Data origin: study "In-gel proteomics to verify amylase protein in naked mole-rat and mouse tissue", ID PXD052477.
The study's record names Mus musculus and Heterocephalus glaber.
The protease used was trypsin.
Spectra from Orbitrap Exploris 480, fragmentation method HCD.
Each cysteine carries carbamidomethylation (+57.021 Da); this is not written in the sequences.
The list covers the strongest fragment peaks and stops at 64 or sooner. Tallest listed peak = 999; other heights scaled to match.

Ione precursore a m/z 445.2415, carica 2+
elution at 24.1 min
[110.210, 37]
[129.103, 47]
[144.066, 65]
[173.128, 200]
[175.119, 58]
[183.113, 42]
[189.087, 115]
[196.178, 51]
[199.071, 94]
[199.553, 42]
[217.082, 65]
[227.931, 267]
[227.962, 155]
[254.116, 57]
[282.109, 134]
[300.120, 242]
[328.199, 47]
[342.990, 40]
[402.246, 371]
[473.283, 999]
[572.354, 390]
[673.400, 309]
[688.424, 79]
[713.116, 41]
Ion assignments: y1 +R 175.119, y4 +GLG 402.246, y5 +A 473.283, y6 +V 572.354, y7 +T 673.400, b2 +DT 217.082, y3-NH3 328.199, b2-H2O 199.071, b3-H2O 300.120, a2 189.087
Interpretation: DTTVAGLGR
P(correct): 99%
Theoretical neutral mass: 888.4665 Da; Precursor mass error: +2.2 ppm; Explained intensity: 68%; Bond coverage: 5 of 8; Organism: Heterocephalus glaber; Order taken from the database: D1-T2, G6-G8